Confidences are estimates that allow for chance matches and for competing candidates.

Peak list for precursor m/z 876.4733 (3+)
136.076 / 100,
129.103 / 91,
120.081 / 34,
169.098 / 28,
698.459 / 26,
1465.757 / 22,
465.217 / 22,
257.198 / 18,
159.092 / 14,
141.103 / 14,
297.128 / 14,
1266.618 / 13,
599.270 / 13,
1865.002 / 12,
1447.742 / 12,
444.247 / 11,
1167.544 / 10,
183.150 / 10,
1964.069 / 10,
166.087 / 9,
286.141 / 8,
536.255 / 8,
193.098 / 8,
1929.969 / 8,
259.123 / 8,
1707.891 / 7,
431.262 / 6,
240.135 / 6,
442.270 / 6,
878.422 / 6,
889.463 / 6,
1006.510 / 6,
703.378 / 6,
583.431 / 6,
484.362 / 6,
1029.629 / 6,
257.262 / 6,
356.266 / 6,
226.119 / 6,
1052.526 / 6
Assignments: 120.081 is imm. F, 129.103 is b2++, 136.076 is imm. Y, 141.103 is internal AP-CO, 159.092 is imm. W, 166.087 is y1+, 169.098 is internal AP, 240.135 is internal APA, 257.198 is b2+, 297.128 is y2+, 356.266 is internal KKV, 442.270 is internal KVVD, 465.217 is y4+, 484.362 is b4+, 536.255 is y5+, 583.431 is b5+, 698.459 is b6+, 703.378 is internal PFSKKD, 1865.002 is b15+, 1929.969 is y16+, 1964.069 is b16+
Putative IDs:
#1 KKKVVDPFSKKDWYDVKAPAMF, probability 0.99
Mods: none; Chemical formula: C125H191N29O31S; Theoretical neutral mass: 2626.3982 Da; Bond coverage: 10 of 21; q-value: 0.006; Source protein: Small ribosomal subunit protein eS1 (RPS3A, P61247); Order not fixed by the main ion series: K3-V4, P7-D15, P19-A20

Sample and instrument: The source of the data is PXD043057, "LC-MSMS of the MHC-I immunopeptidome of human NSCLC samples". Organism of origin: Homo sapiens. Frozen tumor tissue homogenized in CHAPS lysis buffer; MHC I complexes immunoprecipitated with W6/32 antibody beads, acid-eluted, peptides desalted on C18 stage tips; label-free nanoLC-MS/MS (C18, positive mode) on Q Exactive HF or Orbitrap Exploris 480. Sample details: material: lung tumor tissue; clinical group: non-small cell lung carcinoma; extract: MHC class I immunoprecipitation (W6/32), eluted peptides. No digest: the peptides were measured without adding a protease.